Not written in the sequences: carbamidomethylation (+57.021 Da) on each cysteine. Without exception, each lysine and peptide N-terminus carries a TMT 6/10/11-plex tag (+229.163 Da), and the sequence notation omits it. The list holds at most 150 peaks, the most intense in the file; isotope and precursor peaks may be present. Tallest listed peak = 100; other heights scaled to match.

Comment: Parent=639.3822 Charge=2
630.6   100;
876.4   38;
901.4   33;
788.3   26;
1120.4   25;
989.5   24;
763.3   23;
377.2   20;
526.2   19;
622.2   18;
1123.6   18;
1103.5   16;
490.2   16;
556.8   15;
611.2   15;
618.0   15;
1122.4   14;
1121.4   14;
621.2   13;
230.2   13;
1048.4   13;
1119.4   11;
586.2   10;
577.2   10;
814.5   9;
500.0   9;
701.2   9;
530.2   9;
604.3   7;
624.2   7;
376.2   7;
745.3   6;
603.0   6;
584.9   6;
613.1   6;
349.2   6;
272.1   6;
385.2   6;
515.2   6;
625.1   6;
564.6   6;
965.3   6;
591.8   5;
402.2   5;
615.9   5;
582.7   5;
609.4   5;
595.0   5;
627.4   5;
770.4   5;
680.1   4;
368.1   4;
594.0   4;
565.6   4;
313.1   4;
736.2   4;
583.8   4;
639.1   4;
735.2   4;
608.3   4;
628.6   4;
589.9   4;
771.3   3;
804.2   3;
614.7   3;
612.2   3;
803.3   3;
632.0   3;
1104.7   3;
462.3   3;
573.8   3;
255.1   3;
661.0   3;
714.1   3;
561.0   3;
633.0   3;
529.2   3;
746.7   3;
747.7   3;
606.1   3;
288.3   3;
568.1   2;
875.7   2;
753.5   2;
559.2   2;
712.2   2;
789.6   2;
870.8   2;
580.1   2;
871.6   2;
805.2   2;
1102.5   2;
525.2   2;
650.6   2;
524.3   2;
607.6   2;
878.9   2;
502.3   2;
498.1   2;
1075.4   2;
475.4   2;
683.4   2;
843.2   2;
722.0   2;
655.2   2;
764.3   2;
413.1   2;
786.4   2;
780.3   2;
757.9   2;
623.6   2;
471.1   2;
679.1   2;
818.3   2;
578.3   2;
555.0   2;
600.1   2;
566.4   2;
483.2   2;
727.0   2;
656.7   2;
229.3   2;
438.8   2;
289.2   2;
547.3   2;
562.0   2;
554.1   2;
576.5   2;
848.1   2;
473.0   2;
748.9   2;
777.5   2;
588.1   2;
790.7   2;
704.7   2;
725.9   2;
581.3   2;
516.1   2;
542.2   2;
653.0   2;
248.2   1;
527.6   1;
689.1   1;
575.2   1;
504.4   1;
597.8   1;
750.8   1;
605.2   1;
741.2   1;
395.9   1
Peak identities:
y3	402.2
y4	515.2
y5	701.2
y6	788.3
y7	901.4
b1	377.2
b2	490.2
b3	577.2
b4	763.3
b5	876.4
b6	989.5
b7	1103.5
y6-H2O	770.4
b3-H2O	559.2
b4-H2O	745.3
a2	462.3
p-H2O++	630.6
y4 isotope	516.1
b3 isotope	578.3
b4 isotope	764.3
b7 isotope	1104.7
Sequences that fit: {"FLSWILNR": "99%"}
PTMs: only the fixed ones; Formula: C59[13C]4H97N14[15N]O13; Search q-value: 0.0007; Protein match: Asparagine--tRNA ligase, cytoplasmic (Nars1, Q8BP47); Neutral mass: 1276.750 Da; Order not shown by the fragments: none

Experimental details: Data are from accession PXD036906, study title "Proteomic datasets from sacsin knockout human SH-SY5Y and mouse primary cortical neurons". Sample from Mus musculus. The digesting enzyme was trypsin. The peptide ions were fragmented by CID. MS2 resolution: low (0.5 m/z tolerance).